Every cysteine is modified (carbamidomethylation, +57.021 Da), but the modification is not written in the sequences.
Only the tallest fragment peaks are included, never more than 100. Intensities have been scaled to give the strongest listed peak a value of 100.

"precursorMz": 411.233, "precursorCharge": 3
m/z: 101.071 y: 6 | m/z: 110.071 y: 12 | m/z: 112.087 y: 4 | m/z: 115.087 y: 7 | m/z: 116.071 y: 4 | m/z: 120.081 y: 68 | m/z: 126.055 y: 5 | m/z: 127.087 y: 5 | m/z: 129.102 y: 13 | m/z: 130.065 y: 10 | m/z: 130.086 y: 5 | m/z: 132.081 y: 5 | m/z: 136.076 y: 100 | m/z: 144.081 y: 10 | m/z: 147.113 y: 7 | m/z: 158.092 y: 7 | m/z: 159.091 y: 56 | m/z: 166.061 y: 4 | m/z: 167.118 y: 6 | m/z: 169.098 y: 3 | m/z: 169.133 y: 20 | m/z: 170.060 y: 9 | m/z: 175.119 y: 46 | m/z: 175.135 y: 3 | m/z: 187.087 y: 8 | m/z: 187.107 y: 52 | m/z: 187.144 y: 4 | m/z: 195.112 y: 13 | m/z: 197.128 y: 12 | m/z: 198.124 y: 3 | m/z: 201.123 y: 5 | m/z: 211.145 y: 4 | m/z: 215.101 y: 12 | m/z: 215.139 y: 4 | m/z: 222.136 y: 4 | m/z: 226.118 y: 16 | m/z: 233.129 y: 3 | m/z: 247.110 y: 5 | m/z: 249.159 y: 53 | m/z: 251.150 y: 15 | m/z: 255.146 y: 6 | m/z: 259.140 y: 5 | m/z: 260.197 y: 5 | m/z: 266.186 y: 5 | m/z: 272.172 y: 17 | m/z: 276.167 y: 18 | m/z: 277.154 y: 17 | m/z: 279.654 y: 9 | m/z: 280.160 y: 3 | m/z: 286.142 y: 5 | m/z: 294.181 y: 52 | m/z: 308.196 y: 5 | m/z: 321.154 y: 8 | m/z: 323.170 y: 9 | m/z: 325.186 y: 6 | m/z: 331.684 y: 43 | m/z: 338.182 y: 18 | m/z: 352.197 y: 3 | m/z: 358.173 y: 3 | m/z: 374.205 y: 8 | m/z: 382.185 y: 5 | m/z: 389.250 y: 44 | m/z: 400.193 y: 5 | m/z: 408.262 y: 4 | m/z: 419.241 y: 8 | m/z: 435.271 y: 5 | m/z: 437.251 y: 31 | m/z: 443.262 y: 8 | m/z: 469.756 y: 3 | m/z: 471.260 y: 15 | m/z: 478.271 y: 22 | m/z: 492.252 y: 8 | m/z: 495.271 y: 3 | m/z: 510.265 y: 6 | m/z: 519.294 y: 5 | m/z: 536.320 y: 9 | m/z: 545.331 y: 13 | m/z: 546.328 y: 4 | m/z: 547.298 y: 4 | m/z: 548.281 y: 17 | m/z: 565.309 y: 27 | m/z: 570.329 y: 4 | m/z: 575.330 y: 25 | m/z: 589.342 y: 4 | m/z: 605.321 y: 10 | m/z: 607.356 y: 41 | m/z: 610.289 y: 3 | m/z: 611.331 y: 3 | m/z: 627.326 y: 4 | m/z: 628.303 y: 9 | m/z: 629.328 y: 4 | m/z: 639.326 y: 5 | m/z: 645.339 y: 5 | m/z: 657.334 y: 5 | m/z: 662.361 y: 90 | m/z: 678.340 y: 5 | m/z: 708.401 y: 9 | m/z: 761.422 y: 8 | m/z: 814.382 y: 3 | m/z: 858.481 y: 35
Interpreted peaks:
ion	m/z
y1	175.12
y2	338.18
y3	437.25
y4	565.31
y5	662.36
y5^2	331.68
y7	858.48
y8^2	478.27
b2	277.15
b3	374.21
b4	471.26
b5	570.33
y1-NH3	158.09
y2-NH3	321.15
y3-H2O	419.24
y4-H2O	547.30
y4-NH3	548.28
y5-NH3	645.34
y5-NH3^2	323.17
y8-NH3^2	469.76
a2	249.16
a4	443.26
int PP-CO	167.12
int PV-CO	169.13
int PP	195.11
int PV	197.13
int PQ-CO	198.12
int PQ	226.12
int PPV	294.18
int VPQ	325.19
int YPP	358.17
int PPVPQ	519.29
imm. Q	101.07
imm. R-NH3	112.09
imm. Y	136.08
Peptide call: LYPPVPQVYR
Conf.: firm
Other candidates: -
Chemical formula: C60H90N14O14
Theoretical neutral mass: 1230.6761 Da
Matched intensity: 52%
Backbone bonds with an ion: 8 of 9
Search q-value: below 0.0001
From protein: Cytochrome P450 4B1 (Cyp4b1, Q64462)
Observed mass: 1230.677 Da
Order not shown by the fragments: L1-Y2
Probably mixed in: LHTGTFWLTR/3 at m/z 411.22, with b2 251.15, y2 276.17, b3 352.20, y3 389.25, b5 510.27, y4 575.33, b6 657.33

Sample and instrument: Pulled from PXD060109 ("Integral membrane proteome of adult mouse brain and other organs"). Biological source: Mus musculus. Proteins were proteolysed with trypsin.